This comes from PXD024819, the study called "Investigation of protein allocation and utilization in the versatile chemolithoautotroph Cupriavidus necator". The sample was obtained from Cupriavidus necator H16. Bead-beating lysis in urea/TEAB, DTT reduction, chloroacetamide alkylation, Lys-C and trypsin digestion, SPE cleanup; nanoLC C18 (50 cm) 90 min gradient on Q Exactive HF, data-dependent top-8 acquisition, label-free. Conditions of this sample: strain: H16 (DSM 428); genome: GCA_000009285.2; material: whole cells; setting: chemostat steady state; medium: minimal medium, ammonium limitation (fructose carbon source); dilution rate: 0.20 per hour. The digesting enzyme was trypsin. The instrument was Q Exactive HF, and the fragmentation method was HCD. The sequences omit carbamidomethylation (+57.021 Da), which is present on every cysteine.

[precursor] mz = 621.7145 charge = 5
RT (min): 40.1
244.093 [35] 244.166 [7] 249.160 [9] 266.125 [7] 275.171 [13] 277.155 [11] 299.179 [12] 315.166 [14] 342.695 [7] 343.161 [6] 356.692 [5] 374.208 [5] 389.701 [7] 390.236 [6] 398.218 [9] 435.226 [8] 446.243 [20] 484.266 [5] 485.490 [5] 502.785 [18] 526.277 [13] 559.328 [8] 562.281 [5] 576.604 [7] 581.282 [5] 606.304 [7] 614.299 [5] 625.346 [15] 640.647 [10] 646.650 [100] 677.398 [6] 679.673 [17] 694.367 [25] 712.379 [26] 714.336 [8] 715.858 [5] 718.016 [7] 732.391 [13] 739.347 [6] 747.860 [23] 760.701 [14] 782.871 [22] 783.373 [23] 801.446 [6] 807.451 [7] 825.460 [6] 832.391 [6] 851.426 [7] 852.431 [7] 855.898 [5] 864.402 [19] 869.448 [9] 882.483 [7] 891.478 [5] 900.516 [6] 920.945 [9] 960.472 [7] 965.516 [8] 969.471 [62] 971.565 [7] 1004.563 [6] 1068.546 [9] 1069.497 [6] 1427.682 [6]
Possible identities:
- IFHQVSLGADVPLYHTDVQDHGLSAEAGK - 99%
Elemental formula: C138H210N38O44
Cleavages seen: 18 of 28
Protein: Glutamate synthase [NADPH] large chain (gltB1, Q0K672)
Position in protein: 1276-1304
Taxon: Cupriavidus necator
Residues whose order the peaks leave open: I1-H3, T16-D17, V18-D20, G22-L23, S24-E26, A27-K29
What each peak is: int. QD (244.093); int. LY-CO (249.160); int. HQ (266.125); y3 (275.171); int. LY (277.155); int. QVS (315.166); int. DVQ (343.161); b6++ (356.692); int. PLY (374.208); b3 (398.218); y9++ (435.226); b4 (526.277); y6 (562.281); y16+++ (576.604); y12++ (606.304); y17+++ (614.299); b5 (625.346); y18+++ (646.650); y19+++ (679.673); b6-H2O (694.367); b6 (712.379); y14++ (714.336); y20+++ (718.016); y8 (732.391); y22+++ (760.701); y15++ (782.871); y15++ isotope (783.373); b7-H2O (807.451); b7 (825.460); y16++ (864.402); y9 (869.448); b8 (882.483); y17++ (920.945); y18-H2O++ (960.472); y18++ (969.471); b10 (1068.546); y14 (1427.682)